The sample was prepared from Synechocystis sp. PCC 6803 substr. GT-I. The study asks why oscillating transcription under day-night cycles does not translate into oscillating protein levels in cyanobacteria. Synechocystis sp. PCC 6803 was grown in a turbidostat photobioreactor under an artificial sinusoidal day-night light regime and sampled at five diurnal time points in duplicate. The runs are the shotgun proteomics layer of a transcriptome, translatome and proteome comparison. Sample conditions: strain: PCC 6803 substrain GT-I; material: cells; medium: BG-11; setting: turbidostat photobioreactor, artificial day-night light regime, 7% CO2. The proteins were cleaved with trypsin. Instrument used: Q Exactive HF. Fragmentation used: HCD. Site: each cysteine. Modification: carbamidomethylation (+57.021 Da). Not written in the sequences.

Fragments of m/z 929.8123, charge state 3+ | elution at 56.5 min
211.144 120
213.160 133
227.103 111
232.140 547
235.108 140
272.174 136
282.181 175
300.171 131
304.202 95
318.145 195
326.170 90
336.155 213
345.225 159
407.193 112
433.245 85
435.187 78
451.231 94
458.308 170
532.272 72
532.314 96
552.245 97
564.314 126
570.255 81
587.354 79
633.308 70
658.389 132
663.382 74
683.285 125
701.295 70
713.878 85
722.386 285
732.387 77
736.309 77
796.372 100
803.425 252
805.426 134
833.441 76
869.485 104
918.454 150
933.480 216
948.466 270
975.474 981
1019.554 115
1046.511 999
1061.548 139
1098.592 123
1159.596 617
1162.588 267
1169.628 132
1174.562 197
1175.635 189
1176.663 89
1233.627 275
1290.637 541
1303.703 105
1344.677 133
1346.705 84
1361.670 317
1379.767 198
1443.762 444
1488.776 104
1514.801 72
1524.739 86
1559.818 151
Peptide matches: {"VLYGVDSVDPEVAPIATQQM(ox)AELIGR": "99%"}
Calculated mass: 2786.4160 Da | Mass error: -0.3 ppm | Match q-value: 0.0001
Peak identities:
211.144 120 ?
213.160 133 b2
227.103 111 ?
232.140 547 y2
235.108 140 ?
272.174 136 ?
282.181 175 int(API)
300.171 131 ?
304.202 95 ?
318.145 195 ?
326.170 90 int(PEV)
336.155 213 ?
345.225 159 y3
407.193 112 ?
433.245 85 b4
435.187 78 int(YGVD)
451.231 94 ?
458.308 170 y4
532.272 72 ?
532.314 96 b5
552.245 97 ?
564.314 126 ?
570.255 81 ?
587.354 79 y5
633.308 70 ?
658.389 132 y6
663.382 74 ?
683.285 125 ?
701.295 70 ?
713.878 85 y13-NH3²⁺
722.386 285 y13²⁺
732.387 77 ?
736.309 77 ?
796.372 100 ?
803.425 252 ?
805.426 134 y7
833.441 76 b8
869.485 104 y8-CH4SO
918.454 150 ?
933.480 216 y8
948.466 270 b9
975.474 981 ?
1019.554 115 ?
1046.511 999 ?
1061.548 139 y9
1098.592 123 y10-CH4SO
1159.596 617 ?
1162.588 267 y10
1169.628 132 y11-CH4SO
1174.562 197 b11
1175.635 189 ?
1176.663 89 ?
1233.627 275 y11
1290.637 541 ?
1303.703 105 ?
1344.677 133 b13
1346.705 84 y12
1361.670 317 ?
1379.767 198 y13-CH4SO
1443.762 444 y13
1488.776 104 ?
1514.801 72 y14
1524.739 86 ?
1559.818 151 ?
Probable co-eluting peptide: YATYAMLAGDASILDER [z=2] - 235.108 [b2], 336.155 [b3], 532.272 [y4], 570.255 [b5], 701.295 [b6], 732.387 [y6], 803.425 [y7], 918.454 [y8], 975.474 [y9], 1046.511 [y10], 1159.596 [y11], 1290.637 [y12], 1361.670 [y13], 1524.739 [y14]